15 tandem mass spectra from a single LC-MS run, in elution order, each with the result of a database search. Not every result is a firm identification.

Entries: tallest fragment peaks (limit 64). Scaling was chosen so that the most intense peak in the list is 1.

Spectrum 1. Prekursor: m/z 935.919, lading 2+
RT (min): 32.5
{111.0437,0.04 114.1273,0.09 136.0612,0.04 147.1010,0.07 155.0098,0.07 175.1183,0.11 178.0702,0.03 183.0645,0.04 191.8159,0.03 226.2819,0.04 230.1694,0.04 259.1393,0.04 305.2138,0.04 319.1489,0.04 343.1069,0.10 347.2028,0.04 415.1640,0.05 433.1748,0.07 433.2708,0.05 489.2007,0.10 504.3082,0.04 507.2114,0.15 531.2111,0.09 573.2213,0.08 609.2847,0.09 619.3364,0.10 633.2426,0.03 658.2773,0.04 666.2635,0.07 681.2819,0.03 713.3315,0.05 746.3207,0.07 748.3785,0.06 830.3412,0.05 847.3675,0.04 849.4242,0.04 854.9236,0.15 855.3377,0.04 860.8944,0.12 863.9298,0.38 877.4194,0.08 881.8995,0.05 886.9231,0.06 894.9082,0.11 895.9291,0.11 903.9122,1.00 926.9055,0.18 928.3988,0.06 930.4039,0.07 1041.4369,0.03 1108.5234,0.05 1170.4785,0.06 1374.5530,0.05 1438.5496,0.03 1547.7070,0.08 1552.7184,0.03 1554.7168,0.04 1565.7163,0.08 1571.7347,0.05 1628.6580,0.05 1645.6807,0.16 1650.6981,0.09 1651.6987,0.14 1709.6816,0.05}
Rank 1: (+304.21)-QADEEM(+15.99)TGY(+79.97)VATR (prob. 0.99)
Measured neutral mass: 1869.823 Da
Explained peaks:
175.1183 y1
259.1393 y2-NH3
305.2138 whole tag
347.2028 y3
433.2708 b1
504.3082 b2
619.3364 b3
746.3207 y6
748.3785 b4
830.3412 y7-NH3
847.3675 y7
849.4242 a5
877.4194 b5
886.9231 precursor-H3PO4²⁺
903.9122 precursor-CH4SO²⁺
926.9055 precursor-H2O²⁺
930.4039 y8-CH4SO
1374.5530 y12-CH4SO
1438.5496 y12

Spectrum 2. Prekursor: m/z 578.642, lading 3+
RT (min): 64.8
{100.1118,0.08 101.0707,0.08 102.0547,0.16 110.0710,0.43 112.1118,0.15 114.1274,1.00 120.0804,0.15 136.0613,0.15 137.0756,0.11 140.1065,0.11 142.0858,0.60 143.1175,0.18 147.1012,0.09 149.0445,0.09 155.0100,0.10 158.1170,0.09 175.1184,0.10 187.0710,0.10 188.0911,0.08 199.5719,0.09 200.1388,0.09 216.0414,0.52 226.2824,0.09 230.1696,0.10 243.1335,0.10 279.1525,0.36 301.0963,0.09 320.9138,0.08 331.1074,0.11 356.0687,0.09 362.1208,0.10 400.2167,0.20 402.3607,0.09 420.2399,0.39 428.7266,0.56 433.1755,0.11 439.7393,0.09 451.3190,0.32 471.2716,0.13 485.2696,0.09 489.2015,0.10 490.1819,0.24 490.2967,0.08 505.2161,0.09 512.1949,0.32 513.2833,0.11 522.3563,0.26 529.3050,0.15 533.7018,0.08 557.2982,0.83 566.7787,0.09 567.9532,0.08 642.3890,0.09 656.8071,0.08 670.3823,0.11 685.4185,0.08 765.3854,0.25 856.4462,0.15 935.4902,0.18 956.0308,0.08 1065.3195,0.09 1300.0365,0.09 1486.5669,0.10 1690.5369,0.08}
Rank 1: (+304.21)-DHLEGLY(+79.97)AK(+304.21) (prob. 0.99)
Measured neutral mass: 1732.904 Da
Explained peaks:
102.0547 imm E
110.0710 imm H
216.0414 imm Y(ph)
279.1525 b2²⁺
400.2167 b4²⁺
420.2399 b1
428.7266 b5²⁺
439.7393 y4²⁺
451.3190 y1
485.2696 b6²⁺
522.3563 y2
529.3050 a2
557.2982 b2
642.3890 a3
670.3823 b3
765.3854 y3
856.4462 b5
935.4902 y5

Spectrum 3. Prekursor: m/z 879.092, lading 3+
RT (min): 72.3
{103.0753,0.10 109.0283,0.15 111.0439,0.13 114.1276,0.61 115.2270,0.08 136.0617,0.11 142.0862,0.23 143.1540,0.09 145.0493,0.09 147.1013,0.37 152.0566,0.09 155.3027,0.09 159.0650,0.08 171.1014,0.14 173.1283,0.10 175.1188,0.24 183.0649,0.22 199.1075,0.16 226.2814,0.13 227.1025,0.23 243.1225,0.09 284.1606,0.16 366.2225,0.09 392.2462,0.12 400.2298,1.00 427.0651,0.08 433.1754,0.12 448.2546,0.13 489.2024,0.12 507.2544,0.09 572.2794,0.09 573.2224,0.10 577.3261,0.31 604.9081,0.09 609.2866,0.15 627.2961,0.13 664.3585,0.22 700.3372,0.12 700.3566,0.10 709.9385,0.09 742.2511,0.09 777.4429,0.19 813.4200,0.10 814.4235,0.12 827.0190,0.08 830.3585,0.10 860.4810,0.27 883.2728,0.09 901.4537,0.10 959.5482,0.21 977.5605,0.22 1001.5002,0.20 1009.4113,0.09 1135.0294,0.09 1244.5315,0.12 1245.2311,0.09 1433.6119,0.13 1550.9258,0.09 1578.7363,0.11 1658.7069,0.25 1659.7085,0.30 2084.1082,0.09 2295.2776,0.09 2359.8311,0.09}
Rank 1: (+304.21)-SGQSLTVPESTY(+79.97)TSIQGDPQR (prob. 0.99)
Measured neutral mass: 2634.254 Da
Explained peaks:
175.1188 y1
392.2462 b1
400.2298 y3
572.2794 y5
577.3261 b3
664.3585 b4
700.3372 y6
777.4429 b5
813.4200 y7
860.4810 b6-H2O
959.5482 b7-H2O
977.5605 b7
1001.5002 y9
1244.5315 y10
1658.7069 y14
1659.7085 y14 isotope

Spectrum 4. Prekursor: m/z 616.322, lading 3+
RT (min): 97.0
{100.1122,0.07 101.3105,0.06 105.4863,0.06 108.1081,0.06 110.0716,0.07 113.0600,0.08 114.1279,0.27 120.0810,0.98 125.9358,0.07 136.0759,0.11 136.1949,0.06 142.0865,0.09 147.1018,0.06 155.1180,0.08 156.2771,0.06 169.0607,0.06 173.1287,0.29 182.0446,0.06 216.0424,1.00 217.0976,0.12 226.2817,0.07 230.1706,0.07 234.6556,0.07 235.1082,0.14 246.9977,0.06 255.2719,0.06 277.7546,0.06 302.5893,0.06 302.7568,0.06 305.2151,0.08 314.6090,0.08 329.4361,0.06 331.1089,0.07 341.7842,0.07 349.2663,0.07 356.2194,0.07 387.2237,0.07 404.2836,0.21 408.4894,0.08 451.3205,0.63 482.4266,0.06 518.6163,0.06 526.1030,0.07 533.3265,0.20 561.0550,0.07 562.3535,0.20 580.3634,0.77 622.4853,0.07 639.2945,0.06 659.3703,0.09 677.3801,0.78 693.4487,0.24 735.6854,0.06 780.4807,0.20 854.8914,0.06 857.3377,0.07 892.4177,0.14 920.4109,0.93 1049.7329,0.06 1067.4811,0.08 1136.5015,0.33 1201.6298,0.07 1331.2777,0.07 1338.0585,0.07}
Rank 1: (+304.21)-VESGY(+79.97)FSLEK(+304.21) (prob. 0.99)
Measured neutral mass: 1845.944 Da
Explained peaks:
120.0810 imm F
136.0759 imm Y
216.0424 imm Y(ph)
217.0976 internal-FS-H2O
235.1082 internal-FS
305.2151 whole tag
404.2836 b1
451.3205 y1
533.3265 b2
562.3535 y2-H2O
580.3634 y2
659.3703 b4-H2O
677.3801 b4
693.4487 y3
780.4807 y4
892.4177 a5
920.4109 b5
1067.4811 b6
1136.5015 b7-H2O

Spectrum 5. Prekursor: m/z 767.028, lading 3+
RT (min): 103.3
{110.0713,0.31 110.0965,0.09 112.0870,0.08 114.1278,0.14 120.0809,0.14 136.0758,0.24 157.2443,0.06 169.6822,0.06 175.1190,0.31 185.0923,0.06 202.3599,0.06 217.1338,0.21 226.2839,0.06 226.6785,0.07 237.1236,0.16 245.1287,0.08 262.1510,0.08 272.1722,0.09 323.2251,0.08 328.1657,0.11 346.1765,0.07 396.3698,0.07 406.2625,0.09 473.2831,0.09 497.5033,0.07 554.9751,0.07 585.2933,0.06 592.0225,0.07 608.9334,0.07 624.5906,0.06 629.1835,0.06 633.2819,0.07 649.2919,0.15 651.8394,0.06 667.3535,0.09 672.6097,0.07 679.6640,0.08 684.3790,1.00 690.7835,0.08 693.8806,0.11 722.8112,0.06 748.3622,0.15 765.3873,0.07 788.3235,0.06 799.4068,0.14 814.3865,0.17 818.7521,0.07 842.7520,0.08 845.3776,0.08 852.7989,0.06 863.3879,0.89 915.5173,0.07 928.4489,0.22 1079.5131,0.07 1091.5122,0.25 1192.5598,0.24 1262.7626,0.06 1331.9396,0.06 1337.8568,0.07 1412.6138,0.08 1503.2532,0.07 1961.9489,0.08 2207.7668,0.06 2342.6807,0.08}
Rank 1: (+304.21)-TY(+79.97)VDPFTYEDPNQAVR (prob. 0.99)
Measured neutral mass: 2298.062 Da
Explained peaks:
112.0870 imm R-NH3
120.0809 imm F
136.0758 imm Y
175.1190 y1
217.1338 internal-PF-CO
245.1287 internal-PF
328.1657 internal-PFT-H2O
346.1765 internal-PFT
406.2625 b1
473.2831 y4
649.2919 b2
667.3535 y6-NH3
684.3790 y6
748.3622 b3
799.4068 y7
845.3776 b4-H2O
863.3879 b4
928.4489 y8
1091.5122 y9
1192.5598 y10

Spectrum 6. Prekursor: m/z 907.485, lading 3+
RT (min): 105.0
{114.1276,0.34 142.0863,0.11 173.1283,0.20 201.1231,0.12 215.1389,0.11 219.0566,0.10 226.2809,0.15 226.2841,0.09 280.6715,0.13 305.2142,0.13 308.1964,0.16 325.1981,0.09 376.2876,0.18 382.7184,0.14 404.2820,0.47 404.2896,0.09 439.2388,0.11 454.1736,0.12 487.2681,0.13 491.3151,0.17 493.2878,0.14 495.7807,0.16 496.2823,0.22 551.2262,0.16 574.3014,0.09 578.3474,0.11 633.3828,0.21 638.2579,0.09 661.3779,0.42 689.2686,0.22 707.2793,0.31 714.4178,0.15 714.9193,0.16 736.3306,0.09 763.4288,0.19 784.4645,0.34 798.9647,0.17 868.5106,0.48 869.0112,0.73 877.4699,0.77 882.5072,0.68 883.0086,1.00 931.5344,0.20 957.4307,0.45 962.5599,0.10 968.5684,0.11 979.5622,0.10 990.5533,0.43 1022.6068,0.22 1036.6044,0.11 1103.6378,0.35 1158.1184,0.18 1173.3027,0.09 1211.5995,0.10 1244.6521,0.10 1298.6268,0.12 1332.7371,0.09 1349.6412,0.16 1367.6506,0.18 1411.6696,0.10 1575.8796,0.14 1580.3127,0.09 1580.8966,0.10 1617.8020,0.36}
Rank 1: (+304.21)-VSSQGNLIPARPAPAPPLY(+79.97)SSLT (prob. 0.99)
Measured neutral mass: 2719.433 Da
Explained peaks:
215.1389 y2-H2O
305.2142 whole tag
308.1964 internal-PPL
325.1981 internal-PAR
376.2876 a1
404.2820 b1
454.1736 internal-PLY(+79.97)
491.3151 b2
493.2878 internal-PARPA
551.2262 internal-PPLY(+79.97)
578.3474 b3
638.2579 internal-PPLY(+79.97)S
714.4178 b11²⁺
714.9193 b11²⁺ isotope
763.4288 b5
877.4699 b6
882.5072 b15²⁺
883.0086 b15²⁺ isotope
957.4307 y8
962.5599 a7
979.5622 b17²⁺
990.5533 b7
1103.6378 b8
1244.6521 b21²⁺
1617.8020 y15

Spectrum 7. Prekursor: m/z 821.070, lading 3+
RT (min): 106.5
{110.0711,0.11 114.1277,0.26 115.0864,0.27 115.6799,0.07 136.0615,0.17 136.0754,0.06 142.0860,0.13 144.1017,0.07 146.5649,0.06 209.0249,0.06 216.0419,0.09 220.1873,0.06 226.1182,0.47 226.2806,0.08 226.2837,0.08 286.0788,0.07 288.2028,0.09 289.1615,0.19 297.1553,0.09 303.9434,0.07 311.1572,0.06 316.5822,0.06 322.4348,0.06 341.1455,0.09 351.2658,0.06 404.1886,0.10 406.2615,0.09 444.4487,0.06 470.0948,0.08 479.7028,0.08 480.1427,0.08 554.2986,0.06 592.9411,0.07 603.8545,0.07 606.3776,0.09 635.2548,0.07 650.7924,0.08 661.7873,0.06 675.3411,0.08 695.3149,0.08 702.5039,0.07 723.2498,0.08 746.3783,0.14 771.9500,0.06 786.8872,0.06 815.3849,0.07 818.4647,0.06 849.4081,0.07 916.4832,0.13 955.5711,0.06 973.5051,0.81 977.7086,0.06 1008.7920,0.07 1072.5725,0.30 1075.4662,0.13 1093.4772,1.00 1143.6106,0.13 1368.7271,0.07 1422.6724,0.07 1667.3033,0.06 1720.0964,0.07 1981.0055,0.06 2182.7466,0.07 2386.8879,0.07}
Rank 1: (+304.21)-TVTY(+79.97)EDPQAVGGLASALDNR (prob. 0.99)
Measured neutral mass: 2460.188 Da
Explained peaks:
136.0754 imm Y
216.0419 imm Y(ph)
226.1182 internal-PQ
289.1615 y2
297.1553 internal-PQA
341.1455 internal-DPQ
404.1886 y3
406.2615 b1
606.3776 b3
675.3411 y6
746.3783 y7
815.3849 precursor-NH3³⁺
849.4081 b4
916.4832 y9
973.5051 y10
1072.5725 y11
1075.4662 b6-H2O
1093.4772 b6
1143.6106 y12
1368.7271 y14

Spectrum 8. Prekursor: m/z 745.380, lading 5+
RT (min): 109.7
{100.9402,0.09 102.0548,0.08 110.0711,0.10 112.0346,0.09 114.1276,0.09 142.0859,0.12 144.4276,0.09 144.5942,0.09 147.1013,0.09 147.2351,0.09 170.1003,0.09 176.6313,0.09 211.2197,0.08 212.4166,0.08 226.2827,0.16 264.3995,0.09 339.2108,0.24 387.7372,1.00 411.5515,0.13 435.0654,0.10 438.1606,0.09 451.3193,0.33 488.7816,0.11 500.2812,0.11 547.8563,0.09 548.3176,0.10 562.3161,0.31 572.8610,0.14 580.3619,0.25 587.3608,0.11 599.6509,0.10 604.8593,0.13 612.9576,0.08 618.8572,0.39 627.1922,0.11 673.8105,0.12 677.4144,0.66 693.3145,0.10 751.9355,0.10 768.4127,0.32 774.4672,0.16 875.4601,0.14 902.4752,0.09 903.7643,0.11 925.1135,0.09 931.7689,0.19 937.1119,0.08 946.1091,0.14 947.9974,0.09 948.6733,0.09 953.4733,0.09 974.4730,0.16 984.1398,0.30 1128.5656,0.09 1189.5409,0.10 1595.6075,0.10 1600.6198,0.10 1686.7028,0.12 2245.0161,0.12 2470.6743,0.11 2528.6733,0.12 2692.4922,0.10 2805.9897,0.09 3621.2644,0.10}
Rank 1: (+304.21)-GRPITM(+15.99)FIPSDVDNY(+79.97)DDIRTELPPEK(+304.21) (prob. 0.85) / other (prob. 0.15)
Measured neutral mass: 3721.864 Da
Explained peaks:
102.0548 imm E
339.2108 y3²⁺
387.7372 y4²⁺
451.3193 y1
488.7816 b6²⁺
500.2812 internal-IRTE
562.3161 b7²⁺
580.3619 y2
618.8572 b8²⁺
677.4144 y3
768.4127 b11²⁺
774.4672 y4
875.4601 b13²⁺
946.1091 b21³⁺

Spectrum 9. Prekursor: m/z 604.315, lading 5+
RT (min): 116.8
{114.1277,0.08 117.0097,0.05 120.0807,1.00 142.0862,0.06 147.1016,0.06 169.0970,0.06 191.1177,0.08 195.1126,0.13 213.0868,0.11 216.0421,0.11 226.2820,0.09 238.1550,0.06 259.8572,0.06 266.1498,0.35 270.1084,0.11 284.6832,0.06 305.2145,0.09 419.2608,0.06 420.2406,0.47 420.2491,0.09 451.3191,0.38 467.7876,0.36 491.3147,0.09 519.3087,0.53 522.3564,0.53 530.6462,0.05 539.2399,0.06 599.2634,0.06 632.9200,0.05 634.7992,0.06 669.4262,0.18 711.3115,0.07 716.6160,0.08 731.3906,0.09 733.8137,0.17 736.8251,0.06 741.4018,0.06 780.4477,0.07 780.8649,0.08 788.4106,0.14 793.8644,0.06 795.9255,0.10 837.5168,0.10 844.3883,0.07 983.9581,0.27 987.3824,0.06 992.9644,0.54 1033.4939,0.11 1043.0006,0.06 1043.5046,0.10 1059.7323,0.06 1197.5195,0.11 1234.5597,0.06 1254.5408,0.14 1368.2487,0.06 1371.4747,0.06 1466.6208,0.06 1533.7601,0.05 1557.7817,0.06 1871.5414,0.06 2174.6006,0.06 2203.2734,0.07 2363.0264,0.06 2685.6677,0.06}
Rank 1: (+304.21)-DVPDGPLLREETY(+79.97)DVPPAFAK(+304.21) (prob. 0.95)
Measured neutral mass: 3016.539 Da
Explained peaks:
120.0807 imm F
169.0970 internal-PA
195.1126 internal-PP
213.0868 internal-PD
216.0421 imm Y(ph)
266.1498 internal-PPA
270.1084 internal-PDG
305.2145 whole tag
419.2608 y5²⁺
420.2406 b1
451.3191 y1
467.7876 y6²⁺
491.3147 a2
519.3087 b2
522.3564 y2
669.4262 y3
731.3906 b4
788.4106 b5
837.5168 y5
983.9581 b14-H2O²⁺
992.9644 b14²⁺
1033.4939 b15-H2O²⁺

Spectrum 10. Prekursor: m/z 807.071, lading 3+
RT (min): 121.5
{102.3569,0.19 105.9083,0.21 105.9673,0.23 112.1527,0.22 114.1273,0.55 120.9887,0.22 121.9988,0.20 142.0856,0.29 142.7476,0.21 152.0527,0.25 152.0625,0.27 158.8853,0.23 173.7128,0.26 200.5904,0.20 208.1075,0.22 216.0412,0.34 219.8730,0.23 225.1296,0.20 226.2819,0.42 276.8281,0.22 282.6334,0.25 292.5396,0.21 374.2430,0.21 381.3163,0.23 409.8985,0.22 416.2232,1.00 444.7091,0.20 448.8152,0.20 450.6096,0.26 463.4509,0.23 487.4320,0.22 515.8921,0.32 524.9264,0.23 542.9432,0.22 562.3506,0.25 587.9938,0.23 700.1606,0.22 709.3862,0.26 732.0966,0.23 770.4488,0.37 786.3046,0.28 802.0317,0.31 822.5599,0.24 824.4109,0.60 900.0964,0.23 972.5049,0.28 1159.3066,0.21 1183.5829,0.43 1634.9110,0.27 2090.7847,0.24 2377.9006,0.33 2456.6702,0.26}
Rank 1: (+304.21)-SIGM(+15.99)DPSDIY(+79.97)AVIQIPGSR (prob. 0.90)
Measured neutral mass: 2418.191 Da
Explained peaks:
216.0412 imm Y(ph)
416.2232 y4
562.3506 b3
709.3862 b4
770.4488 y7
824.4109 b5
1183.5829 y10

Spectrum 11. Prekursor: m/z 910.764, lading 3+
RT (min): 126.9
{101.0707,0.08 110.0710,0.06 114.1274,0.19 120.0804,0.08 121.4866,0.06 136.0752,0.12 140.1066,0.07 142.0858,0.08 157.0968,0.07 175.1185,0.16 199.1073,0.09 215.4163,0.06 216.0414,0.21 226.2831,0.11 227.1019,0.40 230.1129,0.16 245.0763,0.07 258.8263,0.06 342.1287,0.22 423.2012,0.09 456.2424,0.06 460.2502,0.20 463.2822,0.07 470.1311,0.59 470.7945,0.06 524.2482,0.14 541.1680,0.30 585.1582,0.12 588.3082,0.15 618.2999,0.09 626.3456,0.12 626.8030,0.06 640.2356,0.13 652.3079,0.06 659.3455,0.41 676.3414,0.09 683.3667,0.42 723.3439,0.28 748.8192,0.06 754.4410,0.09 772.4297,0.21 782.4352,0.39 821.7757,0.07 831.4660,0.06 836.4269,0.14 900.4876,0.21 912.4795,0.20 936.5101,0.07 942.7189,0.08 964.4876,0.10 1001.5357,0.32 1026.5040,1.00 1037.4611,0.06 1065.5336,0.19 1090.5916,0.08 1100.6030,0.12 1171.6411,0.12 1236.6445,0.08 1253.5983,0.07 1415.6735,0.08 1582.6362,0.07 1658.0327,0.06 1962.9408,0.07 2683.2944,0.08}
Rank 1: (+304.21)-ASYGVEDPEY(+79.97)AVTQLAQTTM(+15.99)R (prob. 0.99)
Measured neutral mass: 2729.270 Da
Explained peaks:
101.0707 imm Q
136.0752 imm Y
175.1185 y1
216.0414 imm Y(ph)
342.1287 internal-EDP
423.2012 y3
460.2502 y4-CH4SO
463.2822 b2
470.1311 internal-PEY(+79.97)
524.2482 y4
541.1680 internal-PEY(+79.97)A
585.1582 internal-DPEY(+79.97)
588.3082 y5-CH4SO
626.3456 b3
640.2356 internal-PEY(+79.97)AV
652.3079 y5
659.3455 y6-CH4SO
683.3667 b4
723.3439 y6
754.4410 a5
772.4297 y7-CH4SO
782.4352 b5
836.4269 y7
900.4876 y8-CH4SO
964.4876 y8
1001.5357 y9-CH4SO
1026.5040 b7
1065.5336 y9
1100.6030 y10-CH4SO
1171.6411 y11-CH4SO

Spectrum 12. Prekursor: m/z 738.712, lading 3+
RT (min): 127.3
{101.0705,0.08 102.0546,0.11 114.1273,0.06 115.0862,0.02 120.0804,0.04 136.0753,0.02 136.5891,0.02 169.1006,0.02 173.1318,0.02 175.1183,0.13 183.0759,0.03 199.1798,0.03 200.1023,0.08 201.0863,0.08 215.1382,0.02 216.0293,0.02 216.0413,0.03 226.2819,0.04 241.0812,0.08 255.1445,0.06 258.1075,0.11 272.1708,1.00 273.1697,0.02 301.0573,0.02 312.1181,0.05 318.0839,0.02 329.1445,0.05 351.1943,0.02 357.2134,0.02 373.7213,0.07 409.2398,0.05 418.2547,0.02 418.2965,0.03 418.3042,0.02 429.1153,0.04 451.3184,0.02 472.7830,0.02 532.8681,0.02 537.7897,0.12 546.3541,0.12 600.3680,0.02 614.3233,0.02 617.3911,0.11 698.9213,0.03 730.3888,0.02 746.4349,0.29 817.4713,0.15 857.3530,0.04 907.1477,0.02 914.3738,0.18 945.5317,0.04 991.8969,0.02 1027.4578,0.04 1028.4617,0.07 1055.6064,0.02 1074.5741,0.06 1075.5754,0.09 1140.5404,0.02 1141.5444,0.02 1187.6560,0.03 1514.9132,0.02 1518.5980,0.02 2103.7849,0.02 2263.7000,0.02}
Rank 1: (+304.21)-LQAEAQELLGY(+79.97)QVDPR (prob. 0.99)
Measured neutral mass: 2213.114 Da
Explained peaks:
101.0705 imm Q
102.0546 imm E
136.0753 imm Y
136.5891 y2²⁺
175.1183 y1
183.0759 internal-AE-H2O
200.1023 internal-QA
201.0863 internal-AE
216.0413 imm Y(ph)
255.1445 y2-NH3
258.1075 internal-QE
272.1708 y2
301.0573 internal-GY(+79.97)
329.1445 internal-QAE
418.2965 b1
429.1153 internal-GY(+79.97)Q
546.3541 b2
600.3680 b3-NH3
614.3233 y5
617.3911 b3
746.4349 b4
817.4713 b5
857.3530 y6
914.3738 y7
945.5317 b6
1027.4578 y8
1074.5741 b7
1140.5404 y9
1141.5444 y9 isotope
1187.6560 b8

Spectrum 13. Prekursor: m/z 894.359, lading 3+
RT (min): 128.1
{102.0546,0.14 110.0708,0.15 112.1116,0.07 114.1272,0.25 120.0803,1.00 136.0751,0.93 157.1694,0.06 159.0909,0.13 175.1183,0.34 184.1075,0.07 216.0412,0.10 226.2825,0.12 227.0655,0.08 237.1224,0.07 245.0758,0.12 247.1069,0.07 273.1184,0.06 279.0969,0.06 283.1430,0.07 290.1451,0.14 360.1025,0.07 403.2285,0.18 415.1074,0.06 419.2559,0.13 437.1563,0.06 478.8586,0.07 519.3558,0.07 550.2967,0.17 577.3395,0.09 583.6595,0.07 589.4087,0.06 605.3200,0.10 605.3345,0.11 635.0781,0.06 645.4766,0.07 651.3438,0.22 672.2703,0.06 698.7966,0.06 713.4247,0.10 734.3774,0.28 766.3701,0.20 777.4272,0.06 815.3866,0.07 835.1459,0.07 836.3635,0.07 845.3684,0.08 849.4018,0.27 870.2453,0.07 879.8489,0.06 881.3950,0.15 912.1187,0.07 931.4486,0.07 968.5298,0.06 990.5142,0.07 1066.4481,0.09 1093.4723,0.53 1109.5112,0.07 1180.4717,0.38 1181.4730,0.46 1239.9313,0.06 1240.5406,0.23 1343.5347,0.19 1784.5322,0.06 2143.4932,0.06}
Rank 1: (+304.21)-NWEDEDFYDS(+79.97)DDDTFLDR (prob. 0.95)
Measured neutral mass: 2680.055 Da
Explained peaks:
102.0546 imm E
120.0803 imm F
136.0751 imm Y
159.0909 imm W
175.1183 y1
227.0655 internal-ED-H2O
245.0758 internal-ED
273.1184 y2-NH3
279.0969 internal-YD
290.1451 y2
360.1025 internal-DED
403.2285 y3
419.2559 b1
550.2967 y4
577.3395 a2
605.3345 b2
651.3438 y5
672.2703 y11-H3PO4²⁺
734.3774 b3
766.3701 y6
849.4018 b4
881.3950 y7
1093.4723 b6
1180.4717 y10-H3PO4
1181.4730 y10-H3PO4 isotope
1240.5406 b7
1343.5347 y11-H3PO4

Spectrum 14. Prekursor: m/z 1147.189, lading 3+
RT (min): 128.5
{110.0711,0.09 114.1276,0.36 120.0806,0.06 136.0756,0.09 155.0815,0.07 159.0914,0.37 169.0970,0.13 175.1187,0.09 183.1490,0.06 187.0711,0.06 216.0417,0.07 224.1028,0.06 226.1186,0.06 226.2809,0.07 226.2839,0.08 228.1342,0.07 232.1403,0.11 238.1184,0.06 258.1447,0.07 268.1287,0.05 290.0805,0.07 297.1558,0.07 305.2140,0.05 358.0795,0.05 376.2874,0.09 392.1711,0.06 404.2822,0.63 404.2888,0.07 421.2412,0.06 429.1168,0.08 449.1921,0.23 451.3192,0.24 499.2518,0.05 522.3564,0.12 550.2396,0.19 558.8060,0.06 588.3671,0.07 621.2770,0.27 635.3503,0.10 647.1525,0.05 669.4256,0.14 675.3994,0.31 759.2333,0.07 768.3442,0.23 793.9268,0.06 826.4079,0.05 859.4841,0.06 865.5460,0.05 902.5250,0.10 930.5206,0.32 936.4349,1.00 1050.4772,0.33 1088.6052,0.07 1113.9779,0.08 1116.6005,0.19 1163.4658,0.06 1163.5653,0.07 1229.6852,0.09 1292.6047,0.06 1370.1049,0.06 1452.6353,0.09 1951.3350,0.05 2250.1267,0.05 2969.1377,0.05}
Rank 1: (+304.21)-VPSSPSAWLNSEANY(+79.97)C(+57.02)ELNPAFATGC(+57.02)GR (prob. 0.75) / (+304.21)-VPSSPSAWLNS(+79.97)EANYC(+57.02)ELNPAFATGC(+57.02)GR (prob. 0.20)
The fragments leave the site open.
Measured neutral mass: 3438.545 Da
Explained peaks (first sequence):
120.0806 imm F
136.0756 imm Y
159.0914 imm W
169.0970 internal-PA
175.1187 y1
216.0417 imm Y(ph)
228.1342 internal-LN
232.1403 y2
290.0805 internal-C(+57.02)E
305.2140 whole tag
358.0795 internal-NY(+79.97)
376.2874 a1
392.1711 y3
404.2822 b1
429.1168 internal-ANY(+79.97)
449.1921 y4
550.2396 y5
588.3671 b3
621.2770 y6
647.1525 internal-NY(+79.97)C(+57.02)E
675.3994 b4
768.3442 y7
859.4841 b6
902.5250 a7
930.5206 b7
936.4349 y9
1050.4772 y10
1088.6052 a8
1116.6005 b8
1163.5653 y11
1229.6852 b9
1292.6047 y12
1452.6353 y13

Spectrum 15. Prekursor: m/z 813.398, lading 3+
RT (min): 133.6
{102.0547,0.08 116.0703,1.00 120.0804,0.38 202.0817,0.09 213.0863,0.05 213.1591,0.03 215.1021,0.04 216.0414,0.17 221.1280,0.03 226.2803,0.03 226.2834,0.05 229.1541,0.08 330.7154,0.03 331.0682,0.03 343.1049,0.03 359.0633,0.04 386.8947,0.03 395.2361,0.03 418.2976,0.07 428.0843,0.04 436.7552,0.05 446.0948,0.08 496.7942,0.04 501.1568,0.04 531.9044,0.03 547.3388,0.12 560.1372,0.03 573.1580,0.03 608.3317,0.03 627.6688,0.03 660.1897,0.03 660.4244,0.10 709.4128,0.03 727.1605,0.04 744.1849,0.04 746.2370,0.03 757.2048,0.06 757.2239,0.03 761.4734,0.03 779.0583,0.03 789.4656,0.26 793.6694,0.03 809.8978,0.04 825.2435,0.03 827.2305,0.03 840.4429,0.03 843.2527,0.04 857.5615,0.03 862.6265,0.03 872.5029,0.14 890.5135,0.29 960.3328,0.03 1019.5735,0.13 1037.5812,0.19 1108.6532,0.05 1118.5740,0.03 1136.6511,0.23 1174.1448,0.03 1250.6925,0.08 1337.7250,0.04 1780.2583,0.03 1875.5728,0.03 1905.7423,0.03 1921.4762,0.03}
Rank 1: (+304.21)-LELETFVNSNSDY(+79.97)VDVLP (prob. 0.80) / (+304.21)-LELETFVNSNS(+79.97)DYVDVLP (prob. 0.15)
The fragments leave the site open.
Measured neutral mass: 2437.172 Da
Explained peaks (first sequence):
102.0547 imm E
116.0703 y1
120.0804 imm F
202.0817 internal-NS
213.1591 internal-VL
215.1021 internal-VD
216.0414 imm Y(ph)
229.1541 y2
331.0682 internal-DY(+79.97)-CO
343.1049 internal-Y(+79.97)V
359.0633 internal-DY(+79.97)
418.2976 b1
428.0843 internal-SDY(+79.97)-H2O
446.0948 internal-SDY(+79.97)
547.3388 b2
560.1372 internal-NSDY(+79.97)
573.1580 internal-DY(+79.97)VD
660.4244 b3
761.4734 a4
789.4656 b4
872.5029 b5-H2O
890.5135 b5
1019.5735 b6-H2O
1037.5812 b6
1108.6532 a7
1136.6511 b7
1250.6925 b8
1337.7250 b9

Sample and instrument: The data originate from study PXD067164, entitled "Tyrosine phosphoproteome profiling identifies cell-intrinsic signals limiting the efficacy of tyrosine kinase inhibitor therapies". organism=Homo sapiens. The proteins underwent trypsin digestion. MS instrument: Orbitrap Exploris 480 | fragmentation: HCD.